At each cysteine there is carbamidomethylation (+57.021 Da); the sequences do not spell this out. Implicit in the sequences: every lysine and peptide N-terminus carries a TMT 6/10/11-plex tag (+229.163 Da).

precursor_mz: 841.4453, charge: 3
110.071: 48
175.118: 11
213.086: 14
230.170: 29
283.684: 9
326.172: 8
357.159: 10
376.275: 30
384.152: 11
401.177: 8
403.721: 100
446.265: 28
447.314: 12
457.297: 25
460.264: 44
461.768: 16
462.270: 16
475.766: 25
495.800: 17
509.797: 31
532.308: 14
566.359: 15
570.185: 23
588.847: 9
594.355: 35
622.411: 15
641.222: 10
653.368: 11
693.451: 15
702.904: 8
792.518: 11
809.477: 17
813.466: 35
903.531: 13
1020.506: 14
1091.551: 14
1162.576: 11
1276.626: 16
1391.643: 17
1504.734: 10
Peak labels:
| m/z | ion |
|---|---|
| 175.12 | y1+ +R |
| 1020.51 | y9+ |
| 1091.55 | y10+ +A |
| 1162.58 | y11+ +A |
| 1276.63 | y12+ +N |
| 1391.64 | y13+ +N(deam) |
| 1504.73 | y14+ +I |
| 457.30 | b3+ +VAG |
| 594.36 | b4+ +H |
| 403.72 | b6++ +PD |
| 460.26 | b7++ +I |
| 509.80 | b8++ +V |
| 566.36 | a4+ |
| 213.09 | int. PD |
| 326.17 | int. PDI |
| 110.07 | imm(H) |
| 230.17 | tag ion |
Putative peptide: VAGHPDIVIN(deam)NAAGNFISPTER
Probability correct: 98%
Modified residues: deamidation on N10; Elemental formula: C108[13C]4H177N30[15N]O35; Monoisotopic mass: 2521.3128 Da; Mass error: +0.5 ppm; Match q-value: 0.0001; From protein: 2,4-dienoyl-CoA reductase 1 (NADK, A0ABI7YMC4); Order not shown by the fragments: V1-G3, P5-D6, G14-E21

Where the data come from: Organism: Felis catus. Sample conditions: material: kidney cortex. Protein cleavage by trypsin. For these measurements the instrument was Orbitrap Fusion Lumos.